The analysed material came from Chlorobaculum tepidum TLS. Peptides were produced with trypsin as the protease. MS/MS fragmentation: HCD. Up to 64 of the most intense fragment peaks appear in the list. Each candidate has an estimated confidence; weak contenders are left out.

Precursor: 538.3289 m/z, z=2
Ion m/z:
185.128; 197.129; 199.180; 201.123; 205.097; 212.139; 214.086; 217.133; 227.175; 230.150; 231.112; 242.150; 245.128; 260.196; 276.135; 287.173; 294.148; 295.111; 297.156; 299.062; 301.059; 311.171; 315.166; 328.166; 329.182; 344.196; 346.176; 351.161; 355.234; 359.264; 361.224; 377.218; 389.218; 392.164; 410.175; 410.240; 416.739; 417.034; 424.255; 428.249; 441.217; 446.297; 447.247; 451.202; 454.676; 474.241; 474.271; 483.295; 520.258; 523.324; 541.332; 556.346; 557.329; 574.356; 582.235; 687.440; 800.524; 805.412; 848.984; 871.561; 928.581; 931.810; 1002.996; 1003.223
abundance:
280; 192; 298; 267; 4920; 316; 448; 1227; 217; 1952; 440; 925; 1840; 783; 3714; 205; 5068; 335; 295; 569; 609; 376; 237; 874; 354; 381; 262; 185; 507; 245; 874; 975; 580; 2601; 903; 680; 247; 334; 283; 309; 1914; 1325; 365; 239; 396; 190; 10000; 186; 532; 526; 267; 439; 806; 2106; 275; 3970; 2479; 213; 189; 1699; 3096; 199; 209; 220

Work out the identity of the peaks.
205.097 [b2], 242.150 [internal-GAL], 260.196 [y2], 276.135 [b3], 297.156 [internal-QSV-H2O], 311.171 [internal-IQS-H2O], 315.166 [internal-QSV], 329.182 [internal-IQS], 355.234 [internal-LIQ], 359.264 [y3], 361.224 [a4], 389.218 [b4], 428.249 [internal-IQSV], 446.297 [y4], 556.346 [y5-H2O], 557.329 [y5-NH3], 574.356 [y5], 687.440 [y6], 800.524 [y7], 871.561 [y8], 928.581 [y9]

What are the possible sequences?
1. FGALIQSVLK - very high

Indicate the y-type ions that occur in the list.
y2, y3, y4, y5, y6, y7, y8 and y9.